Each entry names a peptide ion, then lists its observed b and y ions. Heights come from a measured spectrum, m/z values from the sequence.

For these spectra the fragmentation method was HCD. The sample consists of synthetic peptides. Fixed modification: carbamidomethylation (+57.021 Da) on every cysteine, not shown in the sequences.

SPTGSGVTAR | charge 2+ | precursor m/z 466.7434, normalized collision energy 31
peak 748.395 100 y8, peak 647.347 93 y7, peak 423.227 55 y9++, peak 590.326 40 y6, peak 185.092 38 b2, peak 503.294 32 y5, peak 347.204 24 y3, peak 175.119 20 y1, peak 446.272 6 y4, peak 246.156 3 y2,
peak 286.140 3 b3

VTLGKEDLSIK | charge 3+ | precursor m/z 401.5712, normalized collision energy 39
peak 147.113 100 y1, peak 347.229 49 y3, peak 201.123 43 b2, peak 704.383 43 y6, peak 460.313 42 y4, peak 260.197 39 y2, peak 889.499 32 y8, peak 575.340 23 y5, peak 445.253 16 y8++, peak 743.393 13 b7,
peak 416.742 9 y7++, peak 832.477 6 y7, peak 501.795 3 y9++, peak 628.366 3 b6, peak 314.687 1 b6++, peak 371.229 1 b4

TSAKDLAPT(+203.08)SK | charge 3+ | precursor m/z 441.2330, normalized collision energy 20
peak 635.325 100 y4, peak 616.330 40 b6, peak 344.187 36 b7++, peak 318.166 34 y4++, peak 687.367 28 b7, peak 189.087 12 b2, peak 567.306 10 y9++, peak 308.669 7 b6++, peak 538.272 5 y3, peak 234.145 4 y2,
peak 610.822 4 y10++, peak 147.113 2 y1, peak 388.219 2 b4, peak 260.124 1 b3, peak 706.362 1 y5

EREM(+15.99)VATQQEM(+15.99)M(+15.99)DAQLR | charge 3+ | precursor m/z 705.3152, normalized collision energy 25
peak 732.334 100 b6, peak 961.441 80 b8, peak 896.396 79 y7, peak 833.382 66 b7, peak 1025.439 66 y8, peak 661.297 64 b5, peak 749.361 62 y6, peak 448.702 56 y7++, peak 602.326 54 y5, peak 288.203 49 y2,
peak 577.252 48 y9++, peak 175.119 46 y1, peak 545.253 46 b9++, peak 609.775 46 b10++, peak 416.262 42 y3, peak 487.299 36 y4, peak 1153.498 35 y9, peak 691.806 33 y11++, peak 1089.499 33 b9, peak 513.223 32 y8++,
peak 683.292 32 b11++, peak 417.195 28 b7++, peak 641.282 26 y10++, peak 481.224 23 b8++, peak 366.671 20 b6++, peak 562.229 19 b4, peak 727.324 14 y12++, peak 1218.542 13 b10, peak 331.152 8 b5++, peak 913.871 8 b15++,
peak 375.184 7 y6++, peak 756.810 7 b12++, peak 286.151 6 b2, peak 814.323 6 b13++, peak 849.842 6 b14++, peak 970.413 6 b16++, peak 776.858 4 y13++, peak 1281.556 4 y10, peak 1365.577 4 b11, peak 1382.604 3 y11,
peak 415.194 2 b3, peak 281.618 1 b4++

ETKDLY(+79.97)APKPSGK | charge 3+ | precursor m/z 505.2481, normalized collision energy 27
peak 388.219 100 y4, peak 613.367 67 y6, peak 578.276 58 y10++, peak 642.323 52 y11++, peak 307.187 44 y6++, peak 520.762 30 y9++, peak 464.220 27 y8++, peak 342.706 15 y7++, peak 147.113 14 y1, peak 927.434 14 y8,
peak 901.370 12 b7, peak 516.314 11 y5, peak 684.404 11 y7, peak 830.333 11 b6, peak 204.134 10 y2, peak 692.847 10 y12++, peak 587.304 9 b5, peak 231.098 7 b2, peak 415.670 6 b6++, peak 291.166 5 y3,
peak 474.219 5 b4, peak 359.193 3 b3

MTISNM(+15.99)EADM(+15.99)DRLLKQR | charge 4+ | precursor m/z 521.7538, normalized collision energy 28
peak 869.914 100 y14++, peak 631.338 89 y10++, peak 695.859 69 y11++, peak 595.819 56 y9++, peak 580.279 52 y14+++, peak 617.973 50 y15+++, peak 233.095 33 b2, peak 826.398 27 y13++, peak 651.656 25 y16+++, peak 551.268 23 y13+++,
peak 769.377 19 y12++, peak 538.306 18 y8++, peak 513.254 15 y12+++, peak 547.254 13 b5, peak 407.275 8 y6++, peak 175.119 3 y1, peak 346.180 2 b3

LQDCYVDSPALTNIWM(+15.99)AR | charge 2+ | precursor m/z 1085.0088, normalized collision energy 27
peak 1188.619 100 y10, peak 1390.678 76 y12, peak 1275.651 50 y11, peak 907.445 36 y7, peak 1489.747 34 y13, peak 579.271 26 y4, peak 1020.530 17 y8, peak 779.339 16 b6, peak 806.398 16 y6, peak 242.150 15 b2,
peak 680.271 15 b5, peak 357.177 13 b3, peak 393.191 13 y3, peak 894.366 13 b7, peak 981.398 13 b8, peak 1652.810 12 y14, peak 517.208 10 b4, peak 246.156 9 y2, peak 692.355 8 y5, peak 1149.488 6 b10,
peak 1927.868 6 y16, peak 175.119 5 y1, peak 1091.567 5 y9, peak 1262.572 4 b11, peak 1028.467 2 y17++, peak 1363.620 2 b12, peak 1812.841 2 y15

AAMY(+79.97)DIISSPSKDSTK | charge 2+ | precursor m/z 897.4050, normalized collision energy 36
peak 936.463 100 y9, peak 762.399 92 y7, peak 632.179 62 b5, peak 1049.547 59 y10, peak 849.431 37 y8, peak 450.219 22 y4, peak 147.113 19 y1, peak 335.193 18 y3, peak 517.152 18 b4, peak 274.122 16 b3,
peak 578.314 14 y5, peak 1162.631 14 y11, peak 745.263 13 b6, peak 143.081 7 b2, peak 1277.658 7 y12, peak 665.346 5 y6, peak 248.160 3 y2

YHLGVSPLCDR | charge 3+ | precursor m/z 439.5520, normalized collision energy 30
peak 450.177 100 y3, peak 563.261 59 y4, peak 660.313 58 y5, peak 330.660 51 y5++, peak 301.130 41 b2, peak 657.336 36 b6, peak 175.119 24 y1, peak 570.303 23 b5, peak 414.214 20 b3, peak 471.235 18 b4,
peak 290.146 9 y2, peak 377.698 8 b7++, peak 329.171 5 b6++, peak 225.592 4 y3++, peak 747.345 4 y6, peak 374.176 3 y6++

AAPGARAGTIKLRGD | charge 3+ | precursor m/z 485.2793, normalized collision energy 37
peak 656.378 100 y13++, peak 607.852 67 y12++, peak 588.346 20 y5, peak 460.251 17 y4, peak 143.081 12 b2, peak 579.341 7 y11++, peak 294.677 4 y5++, peak 347.167 3 y3, peak 691.897 3 y14++, peak 701.430 3 y6,
peak 297.156 2 b4, peak 351.219 2 y6++, peak 859.500 2 y8, peak 930.537 2 y9, peak 543.823 1 y10++

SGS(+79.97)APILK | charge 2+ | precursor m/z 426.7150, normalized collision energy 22
peak 470.334 100 y4, peak 145.061 62 b2, peak 147.113 59 y1, peak 708.369 58 y6, peak 260.197 39 y2, peak 541.371 37 y5, peak 765.391 19 y7, peak 235.670 16 y4++, peak 383.199 15 y7++, peak 312.059 14 b3,
peak 593.233 9 b6, peak 373.281 7 y3, peak 706.317 2 b7, peak 354.688 1 y6++

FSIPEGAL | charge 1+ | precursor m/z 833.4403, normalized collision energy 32
peak 486.256 100 y5, peak 599.340 6 y6, peak 389.203 4 y4, peak 235.108 3 b2, peak 132.102 2 y1, peak 260.160 2 y3, peak 203.139 1 y2